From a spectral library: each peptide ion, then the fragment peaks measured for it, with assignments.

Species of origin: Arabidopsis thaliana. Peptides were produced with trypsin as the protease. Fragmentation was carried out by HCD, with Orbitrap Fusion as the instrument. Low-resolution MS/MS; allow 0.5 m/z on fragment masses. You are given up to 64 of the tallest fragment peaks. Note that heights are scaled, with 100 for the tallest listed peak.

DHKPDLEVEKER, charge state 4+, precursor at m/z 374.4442
200.99	34	?
208.17	24	?
209.00	15	?
213.05	21	?
215.06	18	?
225.09	21	a2
226.07	15	?
229.12	17	?
236.03	17	?
240.05	24	?
242.98	13	?
244.04	14	?
246.16	18	?
253.05	63	b2
254.03	14	?
269.15	15	?
272.49	34	?
282.13	14	?
286.05	23	?
287.13	20	?
288.28	14	?
289.93	13	?
297.05	22	?
304.17	100	y2
305.20	20	?
321.95	14	?
330.51	21	?
331.29	20	?
339.20	15	?
340.03	27	?
341.22	19	?
342.44	13	?
345.16	29	?
345.75	14	?
346.23	23	?
352.37	17	?
353.86	21	b6 2+
357.16	13	?
366.00	22	?
369.99	18	?
377.24	15	?
381.10	23	b3
386.52	28	?
395.32	16	y6 2+
396.31	13	?
398.35	16	?
404.24	25	?
415.49	19	?
418.35	24	b7 2+
432.29	61	y3
433.22	21	y3 M+1
453.99	13	?
492.25	19	?
502.30	13	?
509.40	14	y8 2+
515.28	17	?
543.29	28	y4-H2O
561.30	48	y4
612.27	18	?
660.33	30	y5
704.29	13	?
789.42	16	y6
835.29	13	b7
836.40	14	?
Confidence: 0.99

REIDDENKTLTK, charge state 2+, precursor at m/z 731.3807
230.15	6	y2-H2O
246.22	5	?
248.14	22	y2
333.28	8	?
361.33	11	y3
462.28	11	y4
492.23	6	?
514.33	13	b4
520.11	5	?
520.76	6	?
533.57	8	?
542.30	13	?
542.93	8	?
551.46	15	b9 2+
575.76	5	?
585.54	7	?
590.29	7	y5
593.95	5	?
598.69	14	?
599.30	7	?
608.04	8	b10 2+
627.03	6	?
629.31	19	b5
631.05	5	?
635.69	5	?
641.00	7	?
642.78	7	?
644.35	6	y11-H2O 2+
645.01	7	?
649.58	21	?
658.33	13	b11 2+
658.86	5	?
667.54	22	?
692.79	7	?
693.30	6	?
700.73	10	?
701.74	100	?
702.31	82	?
702.90	12	?
703.37	8	?
704.26	11	?
713.36	19	?
722.17	98	precursor-H2O 2+
723.08	62	?
733.65	18	?
758.37	11	b6
833.47	5	y7
872.43	12	b7
873.46	5	b7 M+1
889.31	10	?
948.50	8	y8
1000.46	20	b8
1001.43	8	b8 M+1
1069.41	6	?
1070.40	8	?
1083.56	6	b9-H2O
1101.59	8	b9
1110.33	5	?
1157.42	5	?
1197.47	8	?
1214.56	11	b10
1215.61	8	b10 M+1
1217.42	5	?
1256.47	6	?
Confidence: 0.99

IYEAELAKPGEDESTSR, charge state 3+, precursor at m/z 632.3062
200.34	4	?
201.00	5	?
209.10	6	?
249.07	45	a2
250.06	9	?
265.11	4	?
277.18	19	b2
278.11	4	?
293.08	7	?
314.07	7	?
322.24	4	?
330.05	9	?
364.21	6	?
385.14	4	?
405.99	4	?
430.37	4	?
443.24	8	?
450.21	6	y4
451.04	6	?
486.25	4	?
489.09	5	?
489.71	10	y9 2+
490.67	4	?
514.22	6	?
553.17	15	y10 2+
553.84	4	?
579.30	13	y5
580.06	4	?
588.62	8	y11 2+ or y16-H2O 3+
589.29	9	?
645.52	18	y12 2+
646.44	8	?
709.74	9	y13 2+
710.21	5	?
745.38	16	y14 2+
745.97	19	?
746.82	6	?
786.38	4	?
800.72	4	?
801.28	4	?
802.07	9	?
810.13	50	y15 2+
810.93	25	?
824.34	4	?
871.67	4	?
880.31	4	y8
881.60	3	?
883.56	6	?
891.42	16	y16 2+
892.08	27	?
892.94	4	?
941.32	4	?
960.32	4	?
977.46	100	y9
978.37	38	y9 M+1
979.39	22	?
980.58	13	?
1040.50	5	?
1105.35	5	?
1106.52	6	?
1107.50	6	?
1176.46	10	y11
1177.56	5	y11 M+1
1178.44	4	?
Confidence: 0.99

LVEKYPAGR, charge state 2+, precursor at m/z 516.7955
213.11	37	b2
214.09	5	?
229.08	8	?
232.26	4	?
240.14	45	?
241.07	7	?
258.16	8	?
342.19	8	b3
346.18	12	y6 2+
346.72	4	?
348.27	4	?
383.25	4	y4-NH3
385.20	3	?
400.19	75	y4
400.94	16	?
401.57	45	?
402.36	15	?
403.21	5	?
406.89	3	?
410.68	8	?
411.18	8	y7 2+
415.70	3	?
421.15	4	?
442.42	3	?
443.46	4	?
445.93	3	?
446.84	6	?
452.66	5	?
460.28	8	y8 2+
460.83	10	?
470.33	4	b4
502.17	14	?
503.24	6	?
507.68	9	precursor-H2O 2+
508.36	4	?
535.37	3	?
546.10	4	?
562.31	6	?
562.83	5	?
563.26	78	y5
564.24	24	y5 M+1
565.36	4	?
571.17	6	?
578.21	3	?
592.21	3	?
605.47	4	?
615.39	12	b5-H2O
633.38	12	b5
634.49	27	?
671.33	4	?
672.42	7	?
673.31	5	?
691.36	56	y6
692.32	13	y6 M+1
692.84	5	?
721.39	3	?
729.66	4	?
802.45	6	y7-H2O
803.31	7	?
820.43	100	y7
821.46	63	y7 M+1
822.62	6	?
919.50	6	y8
920.48	7	?
Confidence: 0.99